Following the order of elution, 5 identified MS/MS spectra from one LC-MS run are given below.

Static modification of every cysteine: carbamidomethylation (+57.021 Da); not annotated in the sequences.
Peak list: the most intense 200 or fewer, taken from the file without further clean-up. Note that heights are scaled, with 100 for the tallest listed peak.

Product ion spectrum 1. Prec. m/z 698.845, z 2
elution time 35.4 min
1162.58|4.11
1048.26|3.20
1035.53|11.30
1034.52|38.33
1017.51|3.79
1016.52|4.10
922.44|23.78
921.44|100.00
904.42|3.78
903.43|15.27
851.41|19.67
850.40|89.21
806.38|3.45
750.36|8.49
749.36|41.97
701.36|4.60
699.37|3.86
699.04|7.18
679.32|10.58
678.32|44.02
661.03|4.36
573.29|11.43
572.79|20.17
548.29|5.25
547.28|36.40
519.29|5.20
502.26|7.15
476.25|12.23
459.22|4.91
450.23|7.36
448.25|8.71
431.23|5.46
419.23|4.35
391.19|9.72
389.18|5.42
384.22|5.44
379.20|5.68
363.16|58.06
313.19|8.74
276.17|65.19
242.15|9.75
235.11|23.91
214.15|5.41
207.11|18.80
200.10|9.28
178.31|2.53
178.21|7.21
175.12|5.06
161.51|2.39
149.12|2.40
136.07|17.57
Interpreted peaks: imm(Y) = 136.07, y1 = 175.12, int AQ = 200.10, a2 = 207.11, int QL-28 = 214.15, b2 = 235.11, int QL = 242.15, y2 = 276.17, int AQL = 313.19, b3 = 363.16, int AQLA = 384.22, y3 = 391.19, a4 = 448.25, b4-17 = 459.22, b4 = 476.25, a5 = 519.29, b5 = 547.28, b5+i = 548.29, y11-18^2 = 572.79, y11-18^2+i = 573.29, y6 = 678.32, y6+i = 679.32, b7-18 = 701.36, y7 = 749.36, y7+i = 750.36, b8 = 850.40, b8+i = 851.41, y9-18 = 903.43, y9 = 921.44, y9+i = 922.44, y10-18 = 1016.52, y10 = 1034.52, y10+i = 1035.53, y11 = 1162.58
Shortlist:
  YAQLATAMGVDTR	very high
Source protein: Methanol:N,N-dimethyl-4-nitrosoaniline oxidoreductase (MSMEI_6081, I7GAD7)

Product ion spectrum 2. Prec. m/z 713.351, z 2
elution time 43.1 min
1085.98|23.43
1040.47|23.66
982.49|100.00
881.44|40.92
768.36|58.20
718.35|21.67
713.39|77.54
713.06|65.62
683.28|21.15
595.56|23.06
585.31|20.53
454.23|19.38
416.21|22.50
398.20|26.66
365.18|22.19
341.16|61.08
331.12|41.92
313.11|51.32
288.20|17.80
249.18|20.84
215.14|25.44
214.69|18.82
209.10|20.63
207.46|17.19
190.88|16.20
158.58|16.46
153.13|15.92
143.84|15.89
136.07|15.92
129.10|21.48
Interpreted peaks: int HA = 209.10, int IT = 215.14, b4-18 = 313.11, b4 = 331.12, y3 = 341.16, y4 = 454.23, y7 = 768.36, y8 = 881.44, y9 = 982.49
Shortlist:
  DGTGITLNEALHAN	high
Source protein: 2,3,4,5-tetrahydropyridine-2,6-dicarboxylate N-succinyltransferase (dapD, A0R2G5)

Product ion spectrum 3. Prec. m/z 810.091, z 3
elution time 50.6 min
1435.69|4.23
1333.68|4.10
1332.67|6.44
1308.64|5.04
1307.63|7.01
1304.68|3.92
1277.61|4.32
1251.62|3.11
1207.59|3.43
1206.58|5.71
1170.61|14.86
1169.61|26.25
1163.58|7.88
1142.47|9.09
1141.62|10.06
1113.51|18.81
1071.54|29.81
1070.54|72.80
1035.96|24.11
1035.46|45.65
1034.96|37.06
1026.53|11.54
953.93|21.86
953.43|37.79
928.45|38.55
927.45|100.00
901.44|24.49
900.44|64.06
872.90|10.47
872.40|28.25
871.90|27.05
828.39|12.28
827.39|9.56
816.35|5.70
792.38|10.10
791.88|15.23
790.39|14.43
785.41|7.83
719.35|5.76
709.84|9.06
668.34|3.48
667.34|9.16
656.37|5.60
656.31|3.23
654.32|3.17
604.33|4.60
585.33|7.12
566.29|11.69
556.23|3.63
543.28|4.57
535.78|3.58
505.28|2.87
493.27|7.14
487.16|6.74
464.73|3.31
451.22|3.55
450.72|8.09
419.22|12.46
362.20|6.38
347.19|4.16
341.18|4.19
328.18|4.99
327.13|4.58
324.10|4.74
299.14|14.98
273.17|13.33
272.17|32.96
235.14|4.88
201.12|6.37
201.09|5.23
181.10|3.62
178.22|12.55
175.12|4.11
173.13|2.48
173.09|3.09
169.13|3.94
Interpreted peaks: a2 = 173.13, b2 = 201.12, b4-18 = 341.18, y3 = 347.19, y6 = 604.33, y7 = 719.35, y8 = 790.39, y23-18^2 = 1026.53, y24-17^2 = 1070.54, y12 = 1206.58, y13 = 1277.61
Shortlist:
  VTASVAAALPAGAAASESIADSAVAEK	high
Source protein: DoxX (MSMEI_3172, I7FDP6)

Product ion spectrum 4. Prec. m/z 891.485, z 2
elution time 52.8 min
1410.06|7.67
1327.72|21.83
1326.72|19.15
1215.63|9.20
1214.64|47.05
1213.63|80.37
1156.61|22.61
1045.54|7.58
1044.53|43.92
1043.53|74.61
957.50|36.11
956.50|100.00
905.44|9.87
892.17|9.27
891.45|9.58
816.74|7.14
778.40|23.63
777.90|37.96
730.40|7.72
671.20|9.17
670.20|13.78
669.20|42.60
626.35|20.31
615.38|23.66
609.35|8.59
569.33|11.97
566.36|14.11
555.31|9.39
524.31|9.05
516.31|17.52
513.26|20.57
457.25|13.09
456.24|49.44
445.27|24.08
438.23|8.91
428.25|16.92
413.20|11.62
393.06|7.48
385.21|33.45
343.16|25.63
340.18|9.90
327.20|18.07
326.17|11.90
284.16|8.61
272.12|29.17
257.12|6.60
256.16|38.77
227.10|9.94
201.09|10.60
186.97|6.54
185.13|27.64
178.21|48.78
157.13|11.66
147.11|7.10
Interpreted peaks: y1 = 147.11, a2 = 157.13, b2 = 185.13, int AE = 201.09, int PE = 227.10, b3 = 256.16, int AGQ = 257.12, int AAE = 272.12, b4 = 327.20, int DVAG = 343.16, int IAAE = 385.21, y4-17 = 428.25, b5-18 = 438.23, y4 = 445.27, b5 = 456.24, b5+i = 457.25, y10-18^2 = 513.26, y5 = 516.31, b6 = 569.33, y6 = 615.38, b7 = 626.35, y7 = 730.40, y9 = 956.50, y9+i = 957.50, y10 = 1043.53, y10+i = 1044.53, y10+2i = 1045.54, y11 = 1156.61, y12 = 1213.63, y12+i = 1214.64, y13 = 1326.72, y13+i = 1327.72
Shortlist:
  AIAAEIGLSPEDVAGQLK	very high
Source protein: Extracellular solute-binding protein, family protein 3 (MSMEG_0114, A0QNP2)

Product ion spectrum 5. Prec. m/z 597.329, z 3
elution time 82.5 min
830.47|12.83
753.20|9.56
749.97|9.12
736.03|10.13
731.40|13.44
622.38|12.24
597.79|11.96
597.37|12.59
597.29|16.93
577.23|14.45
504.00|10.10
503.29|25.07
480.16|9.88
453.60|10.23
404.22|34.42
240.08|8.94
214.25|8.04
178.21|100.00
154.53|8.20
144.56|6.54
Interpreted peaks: y4 = 404.22, y5 = 503.29, y7 = 731.40, y8 = 830.47
Shortlist:
  VADEVLGYIVDIVGATR	high

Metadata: Taxonomy: Mycolicibacterium smegmatis. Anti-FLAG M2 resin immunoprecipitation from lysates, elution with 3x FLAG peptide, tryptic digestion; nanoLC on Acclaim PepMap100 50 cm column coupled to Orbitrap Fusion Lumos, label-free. The sample: material: cells; genotype: ApeB-FLAG; treatment: anhydrotetracycline induction; dose: 10 ng/mL anhydrotetracycline; time: stationary phase (24 h); medium: Middlebrook 7H9 with 0.2% glycerol and 0.05% Tween 80; extract: anti-FLAG immunoprecipitation eluate. Proteolysis: trypsin. MS/MS on Orbitrap Fusion Lumos, fragmentation by HCD.